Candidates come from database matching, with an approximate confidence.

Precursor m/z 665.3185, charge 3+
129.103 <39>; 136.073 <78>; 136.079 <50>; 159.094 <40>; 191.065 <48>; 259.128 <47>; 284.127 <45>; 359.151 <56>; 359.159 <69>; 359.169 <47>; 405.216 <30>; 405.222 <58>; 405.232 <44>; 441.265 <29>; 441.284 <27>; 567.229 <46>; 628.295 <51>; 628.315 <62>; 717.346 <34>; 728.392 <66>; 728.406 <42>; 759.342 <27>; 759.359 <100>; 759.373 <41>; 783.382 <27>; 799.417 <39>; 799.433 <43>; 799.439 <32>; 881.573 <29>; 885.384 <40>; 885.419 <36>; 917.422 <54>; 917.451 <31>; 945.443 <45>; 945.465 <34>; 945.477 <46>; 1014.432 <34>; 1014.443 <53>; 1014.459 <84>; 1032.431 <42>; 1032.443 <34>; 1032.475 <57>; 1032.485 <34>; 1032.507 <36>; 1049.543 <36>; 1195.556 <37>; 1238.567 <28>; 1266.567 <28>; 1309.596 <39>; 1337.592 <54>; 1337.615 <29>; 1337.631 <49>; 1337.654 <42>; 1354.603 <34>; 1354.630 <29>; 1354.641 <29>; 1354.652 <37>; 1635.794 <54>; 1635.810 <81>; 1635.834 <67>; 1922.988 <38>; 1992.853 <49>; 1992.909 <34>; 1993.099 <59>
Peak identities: 136.073 is Imm-Y; 359.159 is y(4); 728.392 is y(8); 1635.794 is b(14); 1337.592 is b(11); 1014.443 is b(8)-H2O; 628.295 is b(5); 191.065 is y(2); 945.443 is b(7); 799.433 is y(9); 159.094 is Imm-W; 1309.596 is a(11); 1049.543 is y(11); 1032.507 is y(11)-NH3; 945.465 is y(10)-NH3; 1032.443 is b(8); 1238.567 is a(10); 1266.567 is b(10); 759.342 is b(6)
What it could be:
1. NDRIEMWSYAAKVAPADG (very high, 99%)
Modifications: none | Monoisotopic mass: 1992.9364 Da | Precursor error: -1.3 ppm | Explained intensity: 30% | Backbone bonds with an ion: 9 of 17 | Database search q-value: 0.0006 | Source protein: Golgi apparatus protein 1 (GLG1, Q92896) | Protein's organism: Homo sapiens | Neutral mass: 1992.934 Da

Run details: Sample organism: Homo sapiens. The sample: run type: fraction series; strain: IHW09090; material: HLA-homozygous B lymphoblastoid cells; medium: RPMI with 15% fetal bovine serum and sodium pyruvate; extract: HLA-DQ-bound peptides (SPVL3 antibody affinity eluate); fraction: RP-HPLC fraction 22. The peptides went into the measurement without being digested by a protease. Mass spectrometer: TripleTOF 5600.